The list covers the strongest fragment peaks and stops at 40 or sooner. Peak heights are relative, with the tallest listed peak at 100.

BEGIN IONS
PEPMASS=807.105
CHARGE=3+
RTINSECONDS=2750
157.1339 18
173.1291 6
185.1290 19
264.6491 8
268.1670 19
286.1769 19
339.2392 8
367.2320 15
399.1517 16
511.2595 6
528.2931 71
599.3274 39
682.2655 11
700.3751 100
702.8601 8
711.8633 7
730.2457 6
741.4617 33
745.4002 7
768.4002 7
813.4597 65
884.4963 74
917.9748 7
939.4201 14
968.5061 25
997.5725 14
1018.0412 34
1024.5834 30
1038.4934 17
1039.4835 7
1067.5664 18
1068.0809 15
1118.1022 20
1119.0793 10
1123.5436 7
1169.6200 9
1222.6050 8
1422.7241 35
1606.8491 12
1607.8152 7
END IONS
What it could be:
#1 LATVVTRPGEPEGDIAITAPQAGR - secure
Elemental formula: C104H175N31O35
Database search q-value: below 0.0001
Neutral mass: 2418.293 Da
Residues whose order the peaks leave open: L1-A2, P8-E10, P11-E12, G13-D14, P20-R24
Interpreted peaks:
- y5, 528.29
- y5++, 264.65
- y6, 599.33
- y7, 700.38
- y8, 813.46
- y9, 884.50
- y10, 997.57
- y12, 1169.62
- y18++, 917.97
- y19++, 968.51
- y20++, 1018.04
- y21++, 1067.57
- y22++, 1118.10
- b2, 185.13
- b3, 286.18
- b7, 741.46
- b10, 1024.58
- b14, 1422.72
- b14++, 711.86
- b15++, 768.40
- b16, 1606.85
- y5-NH3, 511.26
- b3-H2O, 268.17
- b4-H2O, 367.23
- b14-H2O++, 702.86
- a2, 157.13
- PEGD internal, 399.15

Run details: The origin of the sample is Brucella abortus. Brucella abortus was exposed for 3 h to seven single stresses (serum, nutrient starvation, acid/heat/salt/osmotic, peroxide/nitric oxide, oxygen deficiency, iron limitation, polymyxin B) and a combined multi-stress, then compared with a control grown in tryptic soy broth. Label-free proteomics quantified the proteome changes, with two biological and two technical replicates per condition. Recorded for this sample: strain: 104-M; material: cells. Protein cleavage by trypsin. The instrument used was Q Exactive.